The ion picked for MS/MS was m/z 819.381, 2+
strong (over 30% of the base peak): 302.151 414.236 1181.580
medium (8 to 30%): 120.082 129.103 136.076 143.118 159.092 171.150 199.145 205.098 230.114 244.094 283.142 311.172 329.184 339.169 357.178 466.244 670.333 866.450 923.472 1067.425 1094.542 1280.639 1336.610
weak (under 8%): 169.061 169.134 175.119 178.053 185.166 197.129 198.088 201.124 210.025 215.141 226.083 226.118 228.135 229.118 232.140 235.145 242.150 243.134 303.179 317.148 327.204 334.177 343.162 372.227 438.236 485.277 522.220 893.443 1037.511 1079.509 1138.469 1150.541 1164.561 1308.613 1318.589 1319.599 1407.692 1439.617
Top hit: VVNGDNAQQHSWPW
Confidence: about even, 60%
Alternatives: something unlisted (about even, 40%)
Precursor neutral mass: 1636.747 Da
What each peak is: {"159.092": "immonium W", "171.150": "a2", "199.145": "b2", "205.098": "y1", "302.151": "y2", "1308.613": "a12", "1318.589": "b12-H2O", "1319.599": "b12-H2O isotope", "1336.610": "b12", "1439.617": "y12"}

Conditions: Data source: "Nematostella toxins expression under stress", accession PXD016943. Biological source: Nematostella vectensis. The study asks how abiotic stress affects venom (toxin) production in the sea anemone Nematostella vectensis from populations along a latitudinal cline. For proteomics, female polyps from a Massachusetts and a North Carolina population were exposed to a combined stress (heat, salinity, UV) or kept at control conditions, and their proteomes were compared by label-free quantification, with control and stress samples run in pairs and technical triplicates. Recorded for this sample: material: whole polyps (3 females pooled); strain: North Carolina population; treatment: control (20 °C, normal conditions). Digested with trypsin. Recorded with HCD fragmentation (instrument: Q Exactive).